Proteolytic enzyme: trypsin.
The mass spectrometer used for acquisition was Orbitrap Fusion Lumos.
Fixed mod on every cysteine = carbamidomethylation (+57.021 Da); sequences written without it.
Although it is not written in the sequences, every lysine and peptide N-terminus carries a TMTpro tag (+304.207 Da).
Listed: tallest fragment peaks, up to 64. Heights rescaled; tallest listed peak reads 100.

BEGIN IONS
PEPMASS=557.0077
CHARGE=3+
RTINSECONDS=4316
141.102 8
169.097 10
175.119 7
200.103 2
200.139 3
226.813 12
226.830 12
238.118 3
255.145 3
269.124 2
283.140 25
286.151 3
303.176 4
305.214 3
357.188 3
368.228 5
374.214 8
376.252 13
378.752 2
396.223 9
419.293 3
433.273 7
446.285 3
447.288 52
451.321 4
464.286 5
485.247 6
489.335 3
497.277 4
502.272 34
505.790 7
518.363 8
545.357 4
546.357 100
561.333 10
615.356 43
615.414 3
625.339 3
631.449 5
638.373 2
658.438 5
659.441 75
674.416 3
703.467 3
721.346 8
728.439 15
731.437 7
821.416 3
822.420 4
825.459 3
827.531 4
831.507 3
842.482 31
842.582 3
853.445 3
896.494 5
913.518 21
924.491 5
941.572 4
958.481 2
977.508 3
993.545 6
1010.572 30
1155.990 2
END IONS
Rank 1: AAVLPANLIQAQR (99%)
Modifications: only the fixed ones; Formula: C68[13C]7H130N20[15N]2O20; Calculated mass: 1668.0007 Da; Precursor error: +0.3 ppm; Bond coverage: 12 of 12; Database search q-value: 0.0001; Observed mass: 1668.001 Da
Ions assigned: int(PA-CO) (141.10), int(PA) (169.10), y1 (175.12), int(QA) (200.10), int(PAN) (283.14), y2-NH3 (286.15), y2 (303.18), intact tag (305.21), y3-NH3 (357.19), y3 (374.21), b1 (376.25), int(LPAN) (396.22), a2 (419.29), b2 (447.29), y4-NH3 (485.25), y9-NH3++ (497.28), y4 (502.27), y9++ (505.79), a3 (518.36), b3 (546.36), y5 (615.36), a4 (631.45), b4 (659.44), y6 (728.44), y7-NH3 (825.46), b6 (827.53), y7 (842.48), y8-NH3 (896.49), y8 (913.52), b7 (941.57), y9-NH3 (993.55), y9 (1010.57)